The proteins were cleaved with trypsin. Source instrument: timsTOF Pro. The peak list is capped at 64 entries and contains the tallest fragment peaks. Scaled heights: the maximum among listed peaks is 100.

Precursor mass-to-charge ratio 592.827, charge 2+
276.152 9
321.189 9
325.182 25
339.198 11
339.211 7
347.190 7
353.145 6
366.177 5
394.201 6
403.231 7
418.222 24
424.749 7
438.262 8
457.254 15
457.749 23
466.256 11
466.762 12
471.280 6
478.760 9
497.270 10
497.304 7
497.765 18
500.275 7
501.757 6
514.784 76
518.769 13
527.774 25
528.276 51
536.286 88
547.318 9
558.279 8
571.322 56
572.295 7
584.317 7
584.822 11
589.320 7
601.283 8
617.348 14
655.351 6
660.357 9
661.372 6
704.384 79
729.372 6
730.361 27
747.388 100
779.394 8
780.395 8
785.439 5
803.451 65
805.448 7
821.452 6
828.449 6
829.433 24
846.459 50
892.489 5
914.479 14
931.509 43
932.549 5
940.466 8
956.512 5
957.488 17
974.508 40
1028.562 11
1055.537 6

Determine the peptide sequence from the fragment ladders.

The precursor ion at m/z 592.827 carries charge 2+, so its neutral mass is 1183.639 Da.

y ladder (C-terminus first), start = water + proton (19.018):
y2 276.152: +257.134 = a gap that may be A + W, or E + K, or R + T (this step gives no order)
y3 347.190: +71.038 = A
y4 418.222: +71.032 = A
y5 589.320: +171.098 = K(+43.01)
y6 660.357: +71.037 = A
y7 747.388: +87.031 = S
y8 846.459: +99.071 = V
y9 974.508: +128.049 = Q
Last y -> MH+ (whole peptide): 210.14 = a gap that may be L/I + P (this step gives no order)

Beginning at a proton (1.007), read the b ions from the N-terminus:
b 339.198: +338.191 = residues not identified by this step
b 438.262: +99.064 = V

Together the steps give <210.14>QVSAK[+43.0058]AA<257.134>, with each open stretch written as its mass.

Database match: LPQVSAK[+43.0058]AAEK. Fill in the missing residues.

LP accounts for the 210.14 gap (calc. 210.137).
EK accounts for the 257.134 gap (calc. 257.138).
The peptide's calculated mass is 1183.656 Da.

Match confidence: 0.90
Matched peaks:
| m/z | ion |
|---|---|
| 276.152 | y(2) |
| 321.189 | b(3)-18 |
| 325.182 | int. PQV |
| 339.198 | b(3) |
| 347.190 | y(3) |
| 418.222 | y(4) |
| 438.262 | b(4) |
| 478.760 | y(9)-18^2 |
| 527.774 | y(10)-17^2 |
| 536.286 | y(10)^2 |
| 572.295 | y(5)-17 |
| 584.317 | precursor-17^2 |
| 589.320 | y(5) |
| 660.357 | y(6) |
| 729.372 | y(7)-18 |
| 730.361 | y(7)-17 |
| 747.388 | y(7) |
| 828.449 | y(8)-18 |
| 829.433 | y(8)-17 |
| 846.459 | y(8) |
| 956.512 | y(9)-18 |
| 957.488 | y(9)-17 |
| 974.508 | y(9) |